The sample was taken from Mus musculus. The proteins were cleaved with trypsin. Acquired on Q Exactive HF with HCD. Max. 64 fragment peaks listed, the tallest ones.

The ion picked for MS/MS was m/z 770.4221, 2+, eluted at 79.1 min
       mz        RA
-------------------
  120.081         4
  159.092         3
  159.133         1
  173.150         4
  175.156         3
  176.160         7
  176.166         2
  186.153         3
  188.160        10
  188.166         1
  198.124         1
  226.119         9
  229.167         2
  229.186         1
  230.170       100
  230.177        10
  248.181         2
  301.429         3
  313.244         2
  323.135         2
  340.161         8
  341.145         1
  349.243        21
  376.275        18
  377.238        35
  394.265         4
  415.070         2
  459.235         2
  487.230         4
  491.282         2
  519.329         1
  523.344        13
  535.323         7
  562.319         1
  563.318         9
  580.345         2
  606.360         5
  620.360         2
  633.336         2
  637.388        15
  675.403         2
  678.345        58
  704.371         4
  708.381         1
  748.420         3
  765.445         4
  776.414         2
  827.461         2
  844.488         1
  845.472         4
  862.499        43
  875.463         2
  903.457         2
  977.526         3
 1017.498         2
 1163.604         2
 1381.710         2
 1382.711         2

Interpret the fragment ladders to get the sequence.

In neutral form, the 2+ precursor at m/z 770.4221 has a mass of 1538.830 Da.

Here is the y series, read from the C-terminus and starting from water plus a proton (19.018):
y1 376.275: +357.257 = K(+229.16)
y2 523.344: +147.069 = F
y3 637.388: +114.044 = N
y4 765.445: +128.057 = Q
y5 862.499: +97.054 = P
y6 977.526: +115.027 = D
y7 1163.604: +186.078 = W
From the last y ion to the whole peptide (MH+): 376.23 = F with the terminal +229.16

Beginning at a proton (1.007), read the b ions from the N-terminus:
b1 377.238: +376.231 = F with the terminal +229.16
b2 563.318: +186.080 = W
b3 678.345: +115.027 = D
b5 903.457: +225.112 = possibly P + Q
b6 1017.498: +114.041 = N
Delta mass, final b ion to full peptide (MH+ minus water): 504.33 = possibly F + K(+229.16)

The matched peptide is [TMT6plex]-FWDPQNFK[TMT6plex], calculated mass 1538.829 Da.

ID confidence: firm
Marked peaks: 376.275 y1; 523.344 y2; 637.388 y3; 765.445 y4; 862.499 y5; 977.526 y6; 1163.604 y7; 377.238 b1; 563.318 b2; 678.345 b3; 903.457 b5; 1017.498 b6; 620.360 y3-NH3; 748.420 y4-NH3; 845.472 y5-NH3; 349.243 a1; 535.323 a2; 875.463 a5; 198.124 internal PQ-CO; 226.119 internal PQ; 340.161 internal PQN; 341.145 internal DPQ; 487.230 internal PQNF; 120.081 imm F; 159.092 imm W; 230.170 cleaved tag